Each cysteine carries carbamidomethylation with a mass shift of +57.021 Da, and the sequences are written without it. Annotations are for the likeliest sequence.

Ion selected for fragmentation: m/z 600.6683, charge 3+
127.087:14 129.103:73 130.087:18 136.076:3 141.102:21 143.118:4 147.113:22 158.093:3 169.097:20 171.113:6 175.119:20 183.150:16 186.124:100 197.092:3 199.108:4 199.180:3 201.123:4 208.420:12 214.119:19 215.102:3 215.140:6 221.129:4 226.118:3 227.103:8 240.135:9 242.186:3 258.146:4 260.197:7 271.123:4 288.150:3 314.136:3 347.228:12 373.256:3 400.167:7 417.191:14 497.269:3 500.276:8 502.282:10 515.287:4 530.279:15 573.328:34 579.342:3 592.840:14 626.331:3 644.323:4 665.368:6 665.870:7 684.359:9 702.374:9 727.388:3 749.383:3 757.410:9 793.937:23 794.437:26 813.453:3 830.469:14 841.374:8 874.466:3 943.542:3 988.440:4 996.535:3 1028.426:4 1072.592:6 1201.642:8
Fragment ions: 129.10 -> y1-H2O; 130.09 -> y1-NH3; 143.12 -> int(GI-CO); 147.11 -> y1; 171.11 -> int(GI); 186.12 -> a2; 197.09 -> b2-NH3; 199.11 -> int(EP-CO); 201.12 -> int(SI); 214.12 -> b2; 227.10 -> int(EP); 240.14 -> int(KE-H2O); 242.19 -> y2-H2O; 258.15 -> int(KE); 260.20 -> y2; 314.14 -> int(PES); 347.23 -> y3; 500.28 -> int(IKEE); 573.33 -> y5; 665.37 -> y11^2; 665.87 -> y11^2 M+1; 684.36 -> y6-H2O; 702.37 -> y6; 727.39 -> b13^2; 793.94 -> y14^2; 794.44 -> y14^2 M+1; 830.47 -> y7; 943.54 -> y8; 1072.59 -> y9; 1201.64 -> y10
What it could be: {"NVSGIKEEIKEPESIK": "99%"}
Intensity explained: 65%; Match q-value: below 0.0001; Organism: Felis catus; Precursor neutral mass: 1798.983 Da; Order taken from the database: N1-V2, S3-I5, P12-E13

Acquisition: Organism(s): Felis catus. Recorded for this sample: material: brain tissue; health: healthy. The protein sample was treated with trypsin for digestion. Precursors were fragmented using HCD; instrument: Q Exactive HF.